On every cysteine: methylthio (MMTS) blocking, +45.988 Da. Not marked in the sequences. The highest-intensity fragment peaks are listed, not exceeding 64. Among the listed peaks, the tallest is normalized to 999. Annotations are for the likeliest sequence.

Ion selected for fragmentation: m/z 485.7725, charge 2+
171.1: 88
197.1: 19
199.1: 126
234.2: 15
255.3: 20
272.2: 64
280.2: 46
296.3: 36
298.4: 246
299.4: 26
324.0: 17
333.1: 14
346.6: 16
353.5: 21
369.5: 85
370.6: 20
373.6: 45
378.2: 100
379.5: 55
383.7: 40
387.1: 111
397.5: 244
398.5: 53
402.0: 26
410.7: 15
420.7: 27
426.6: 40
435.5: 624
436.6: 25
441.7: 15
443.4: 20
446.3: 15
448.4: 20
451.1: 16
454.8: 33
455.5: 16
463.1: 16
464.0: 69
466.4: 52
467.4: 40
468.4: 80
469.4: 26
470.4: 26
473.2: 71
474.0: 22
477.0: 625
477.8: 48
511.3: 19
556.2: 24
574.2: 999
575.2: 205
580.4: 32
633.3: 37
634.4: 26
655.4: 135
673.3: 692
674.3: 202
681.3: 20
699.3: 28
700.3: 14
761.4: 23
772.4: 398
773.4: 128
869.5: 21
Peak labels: 272.2 = y2+, 574.2 = y5+, 673.3 = y6+, 772.4 = y7+, 387.1 = y7++, 869.5 = y8+, 435.5 = y8++, 199.1 = b2+, 699.3 = b7+, 556.2 = y5-H2O+, 655.4 = y6-H2O+, 280.2 = b3-H2O+, 171.1 = a2+, 378.2 = y7-H2O++ or y7-NH3++, 477.0 = precursor-H2O++, 575.2 = y5+ isotope, 674.3 = y6+ isotope, 700.3 = b7+ isotope, 773.4 = y7+ isotope
Match: TPVVSNTPR 0.90
PTMs: none | Theoretical neutral mass: 969.5243 Da | Error: +6.3 ppm | Backbone bonds with an ion: 5 of 8 | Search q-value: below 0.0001 | Source protein: Calcyclin-binding protein (BEMITA_LOCUS4560, A0A9P0C942) | Species: Bemisia tabaci | Neutral mass: 969.530 Da

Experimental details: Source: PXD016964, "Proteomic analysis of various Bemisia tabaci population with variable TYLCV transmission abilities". Sample source (organism): Bemisia tabaci. Sample conditions: material: whole adult insects; medium: cotton seedlings. Proteins were subjected to digestion with trypsin. MS used: LTQ Orbitrap Velos. Fragment masses are of low resolution, good to about 0.5 m/z.